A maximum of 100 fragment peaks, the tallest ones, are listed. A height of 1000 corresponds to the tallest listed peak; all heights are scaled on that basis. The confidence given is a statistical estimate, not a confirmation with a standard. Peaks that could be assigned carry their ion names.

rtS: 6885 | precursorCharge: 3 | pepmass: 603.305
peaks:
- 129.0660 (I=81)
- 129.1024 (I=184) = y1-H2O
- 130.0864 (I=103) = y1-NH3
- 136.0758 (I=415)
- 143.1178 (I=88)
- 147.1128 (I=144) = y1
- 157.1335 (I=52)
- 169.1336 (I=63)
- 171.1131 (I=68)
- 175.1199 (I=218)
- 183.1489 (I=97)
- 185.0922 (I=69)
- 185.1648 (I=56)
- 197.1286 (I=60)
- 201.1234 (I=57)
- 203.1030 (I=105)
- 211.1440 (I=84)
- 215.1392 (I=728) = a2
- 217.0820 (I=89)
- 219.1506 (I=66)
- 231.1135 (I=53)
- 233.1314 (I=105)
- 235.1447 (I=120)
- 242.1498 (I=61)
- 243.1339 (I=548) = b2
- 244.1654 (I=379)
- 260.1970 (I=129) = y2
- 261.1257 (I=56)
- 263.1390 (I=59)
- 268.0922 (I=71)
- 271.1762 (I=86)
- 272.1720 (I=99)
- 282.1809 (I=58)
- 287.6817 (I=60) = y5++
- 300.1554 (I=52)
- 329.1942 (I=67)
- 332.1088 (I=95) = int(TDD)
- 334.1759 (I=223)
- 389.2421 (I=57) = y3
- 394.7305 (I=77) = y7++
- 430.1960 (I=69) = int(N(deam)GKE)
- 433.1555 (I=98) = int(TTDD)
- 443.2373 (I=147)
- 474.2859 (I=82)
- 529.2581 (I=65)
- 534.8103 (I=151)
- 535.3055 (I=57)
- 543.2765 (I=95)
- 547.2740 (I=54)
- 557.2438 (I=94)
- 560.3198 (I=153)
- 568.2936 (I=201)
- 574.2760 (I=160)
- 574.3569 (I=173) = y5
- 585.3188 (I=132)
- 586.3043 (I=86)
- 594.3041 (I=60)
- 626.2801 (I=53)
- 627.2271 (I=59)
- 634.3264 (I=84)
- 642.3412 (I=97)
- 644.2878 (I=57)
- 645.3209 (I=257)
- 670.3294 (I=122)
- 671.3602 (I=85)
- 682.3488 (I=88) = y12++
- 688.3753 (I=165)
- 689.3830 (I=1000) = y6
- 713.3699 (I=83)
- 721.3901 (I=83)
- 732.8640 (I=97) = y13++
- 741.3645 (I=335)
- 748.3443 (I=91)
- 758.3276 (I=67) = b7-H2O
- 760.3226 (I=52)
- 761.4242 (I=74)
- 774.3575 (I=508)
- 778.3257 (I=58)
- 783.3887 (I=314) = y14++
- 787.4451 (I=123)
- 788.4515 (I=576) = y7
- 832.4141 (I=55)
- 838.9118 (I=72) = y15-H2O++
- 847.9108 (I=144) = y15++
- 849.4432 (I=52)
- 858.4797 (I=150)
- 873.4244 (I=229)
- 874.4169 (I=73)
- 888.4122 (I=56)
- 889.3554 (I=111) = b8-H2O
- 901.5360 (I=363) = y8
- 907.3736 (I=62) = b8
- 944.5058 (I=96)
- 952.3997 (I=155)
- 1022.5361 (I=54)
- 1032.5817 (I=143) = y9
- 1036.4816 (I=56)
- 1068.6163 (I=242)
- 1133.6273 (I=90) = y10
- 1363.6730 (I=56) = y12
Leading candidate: IETTDDTMLVN(deam)GKEIK
Reliability: 99%
Molecular formula: C76H130N18O30S
Intensity explained: 40%
Cleavages seen: 13 of 15
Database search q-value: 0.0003
Precursor neutral mass: 1806.893 Da

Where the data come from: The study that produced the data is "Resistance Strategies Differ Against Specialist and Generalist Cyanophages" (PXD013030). Experimental condition: organism: Synechococcus; treatment: cyanophage infection. Proteolysis was carried out with trypsin. Data were collected with HCD fragmentation on Q Exactive.